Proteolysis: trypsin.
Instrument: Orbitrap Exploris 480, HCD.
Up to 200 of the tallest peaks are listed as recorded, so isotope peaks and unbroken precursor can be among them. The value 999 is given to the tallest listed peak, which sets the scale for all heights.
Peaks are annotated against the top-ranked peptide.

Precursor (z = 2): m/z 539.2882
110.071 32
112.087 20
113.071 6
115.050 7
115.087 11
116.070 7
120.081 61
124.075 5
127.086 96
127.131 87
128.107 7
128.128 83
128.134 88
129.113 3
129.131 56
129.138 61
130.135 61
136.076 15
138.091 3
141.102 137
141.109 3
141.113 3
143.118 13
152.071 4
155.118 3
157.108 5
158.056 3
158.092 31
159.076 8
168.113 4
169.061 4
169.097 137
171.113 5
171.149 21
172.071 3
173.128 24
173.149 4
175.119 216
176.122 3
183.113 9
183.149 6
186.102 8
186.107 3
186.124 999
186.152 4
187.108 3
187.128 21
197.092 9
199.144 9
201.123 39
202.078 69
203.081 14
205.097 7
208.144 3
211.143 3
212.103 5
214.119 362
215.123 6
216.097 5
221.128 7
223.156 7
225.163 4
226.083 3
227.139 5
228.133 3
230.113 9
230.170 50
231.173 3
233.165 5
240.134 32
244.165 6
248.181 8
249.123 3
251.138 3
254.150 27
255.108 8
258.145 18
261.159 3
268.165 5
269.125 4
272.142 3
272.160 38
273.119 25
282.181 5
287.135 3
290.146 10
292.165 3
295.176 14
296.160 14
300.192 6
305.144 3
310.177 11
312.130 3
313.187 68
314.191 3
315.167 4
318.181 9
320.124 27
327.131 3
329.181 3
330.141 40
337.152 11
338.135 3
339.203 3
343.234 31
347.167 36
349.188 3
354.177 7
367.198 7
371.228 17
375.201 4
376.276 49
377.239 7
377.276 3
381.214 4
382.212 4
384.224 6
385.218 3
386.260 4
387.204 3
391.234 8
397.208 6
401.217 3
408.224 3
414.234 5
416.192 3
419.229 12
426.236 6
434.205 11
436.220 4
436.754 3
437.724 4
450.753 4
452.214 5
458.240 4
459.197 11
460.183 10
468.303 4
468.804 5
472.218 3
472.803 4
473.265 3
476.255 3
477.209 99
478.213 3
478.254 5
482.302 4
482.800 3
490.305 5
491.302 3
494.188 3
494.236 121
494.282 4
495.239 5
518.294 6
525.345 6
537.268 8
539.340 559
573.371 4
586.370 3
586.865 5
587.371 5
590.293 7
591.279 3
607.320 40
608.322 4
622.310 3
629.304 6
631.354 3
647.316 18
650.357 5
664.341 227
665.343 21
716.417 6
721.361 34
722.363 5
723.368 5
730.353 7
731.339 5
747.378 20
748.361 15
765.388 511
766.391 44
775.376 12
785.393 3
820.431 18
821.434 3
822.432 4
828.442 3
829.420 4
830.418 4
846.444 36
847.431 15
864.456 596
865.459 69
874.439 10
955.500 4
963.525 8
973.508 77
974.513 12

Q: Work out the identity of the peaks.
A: {"175.119": "y1 +R", "290.146": "y2 +D", "347.167": "y3 +G", "494.236": "y4 +F", "607.320": "y5 +I", "664.341": "y6 +G", "765.388": "y7 +T", "864.456": "y8 +V", "963.525": "y9 +V", "214.119": "b2 +NV", "313.187": "b3 +V", "414.234": "b4 +T", "157.108": "y1-H2O", "158.092": "y1-NH3", "273.119": "y2-NH3", "330.141": "y3-NH3", "477.209": "y4-NH3", "590.293": "y5-NH3", "647.316": "y6-NH3", "747.378": "y7-H2O", "748.361": "y7-NH3", "846.444": "y8-H2O", "847.431": "y8-NH3", "473.265": "y9-H2O++", "197.092": "b2-NH3", "295.176": "b3-H2O", "296.160": "b3-NH3", "397.208": "b4-NH3", "186.124": "a2", "143.118": "int GI-CO", "159.076": "int TG", "171.113": "int GI", "171.149": "int VV-CO", "173.128": "int VT-CO", "183.113": "int VT-H2O", "199.144": "int VV", "201.123": "int VT", "205.097": "int FG", "233.165": "int IF-CO", "240.134": "int VTG-H2O", "254.150": "int TGI-H2O", "258.145": "int VTG", "261.159": "int IF", "272.160": "int TGI", "282.181": "int VVT-H2O", "300.192": "int VVT", "318.181": "int GIF", "320.124": "int FGD", "371.228": "int VTGI", "375.201": "int GIFG", "419.229": "int TGIF", "112.087": "imm(R-NH3)", "120.081": "imm(F)", "129.113": "imm(R)", "127.131": "tag reporter", "128.128": "tag reporter", "128.134": "tag reporter", "129.131": "tag reporter", "129.138": "tag reporter", "130.135": "tag reporter", "176.122": "y1 isotope", "187.128": "a2 isotope", "215.123": "b2 isotope", "314.191": "b3 isotope", "478.213": "y4-NH3 isotope", "495.239": "y4 isotope", "608.322": "y5 isotope", "665.343": "y6 isotope", "766.391": "y7 isotope", "865.459": "y8 isotope"}

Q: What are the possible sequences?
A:
1) NVVTGIFGDR (near certain)